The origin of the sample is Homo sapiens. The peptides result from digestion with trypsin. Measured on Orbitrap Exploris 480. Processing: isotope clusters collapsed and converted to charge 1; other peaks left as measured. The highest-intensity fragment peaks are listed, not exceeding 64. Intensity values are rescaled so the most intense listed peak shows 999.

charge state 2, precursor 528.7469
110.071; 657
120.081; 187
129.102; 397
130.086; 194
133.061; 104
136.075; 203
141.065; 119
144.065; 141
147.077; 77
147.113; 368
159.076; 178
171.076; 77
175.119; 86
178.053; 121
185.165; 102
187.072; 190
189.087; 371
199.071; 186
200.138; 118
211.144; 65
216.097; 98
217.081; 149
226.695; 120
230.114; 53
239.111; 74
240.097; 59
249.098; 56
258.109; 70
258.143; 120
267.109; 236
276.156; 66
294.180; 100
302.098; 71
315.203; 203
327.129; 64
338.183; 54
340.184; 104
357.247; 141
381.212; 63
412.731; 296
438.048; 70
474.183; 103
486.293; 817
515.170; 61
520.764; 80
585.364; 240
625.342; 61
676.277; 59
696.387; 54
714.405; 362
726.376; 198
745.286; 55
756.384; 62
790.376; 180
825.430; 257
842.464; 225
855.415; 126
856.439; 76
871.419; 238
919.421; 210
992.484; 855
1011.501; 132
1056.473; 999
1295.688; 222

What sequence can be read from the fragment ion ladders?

Neutral mass 1055.479 Da (precursor m/z 528.7469, 2+).

y series from the C-terminal end, starting value H2O + H+ (19.018):
y1 147.113: +128.095 = K
y2 294.180: +147.067 = F
y3 381.212: +87.032 = S
y? 790.376: +409.164 = an unresolved gap
y? 919.421: +129.045 = E
Between the last y ion and the whole peptide (MH+): 137.07 = H

Starting from a proton (1.007), the b series reads from the N-terminus:
b2 267.109: +266.102 = perhaps E + H (order unknown)
b? 676.277: +409.168 = an unresolved gap
Difference between MH+ less water and the last b ion: 362.20 = an unresolved gap

These singly charged ions give only part of the sequence: HE(409.168 Da)SFK.

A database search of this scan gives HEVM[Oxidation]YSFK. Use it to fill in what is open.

VM[Oxidation]Y accounts for the 409.168 gap (calc. 409.167).
Calculated mass 1055.475 Da; observed 1055.479 Da.

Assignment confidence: very strong, 99%
Fragment annotation: 1056.473 precursor, 110.071 imm. H, 129.102 y1-H2O, 147.113 y1, 267.109 b2, 919.421 y7, 136.075 imm. Y, 726.376 y6-CH4SO, 130.086 y1-NH3, 120.081 imm. F, 790.376 y6, 294.180 y2, 239.111 a2, 381.212 y3, 676.277 b5, 249.098 b2-H2O, 745.286 b6-H2O, 338.183 a3